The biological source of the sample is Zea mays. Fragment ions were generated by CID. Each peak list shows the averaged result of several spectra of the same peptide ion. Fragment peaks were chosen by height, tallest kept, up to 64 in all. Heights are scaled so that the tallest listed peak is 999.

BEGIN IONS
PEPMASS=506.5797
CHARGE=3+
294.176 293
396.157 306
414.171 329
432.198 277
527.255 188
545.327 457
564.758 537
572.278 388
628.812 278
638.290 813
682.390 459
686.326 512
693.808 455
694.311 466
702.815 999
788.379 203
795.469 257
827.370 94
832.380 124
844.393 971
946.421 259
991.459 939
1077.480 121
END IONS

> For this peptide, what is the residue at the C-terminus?
Lysine (K)

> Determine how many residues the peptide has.
Number of residues: 12.

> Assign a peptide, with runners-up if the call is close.
LEFHFGTNMFFK
Conf.: 0.99

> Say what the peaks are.
y2 294.176 | internal-EFH-H2O 396.157 | internal-EFH 414.171 | internal-FHF 432.198 | b4 527.255 | y9++ 564.758 | y4 572.278 | y10++ 638.290 | y5 686.326 | y11-H2O++ 693.808 | y11-NH3++ 694.311 | y11++ 702.815 | y7-NH3 827.370 | b7 832.380 | y7 844.393 | b8 946.421 | y8 991.459 | b9 1077.480

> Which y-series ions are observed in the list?
y2, y4, y5, y7, y8, y9, y10 and y11.

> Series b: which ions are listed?
b4, b7, b8 and b9.

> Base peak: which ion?
That peak, m/z 702.815, is y11++: the last 11 residues (EFHFGTNMFFK), charge 2+.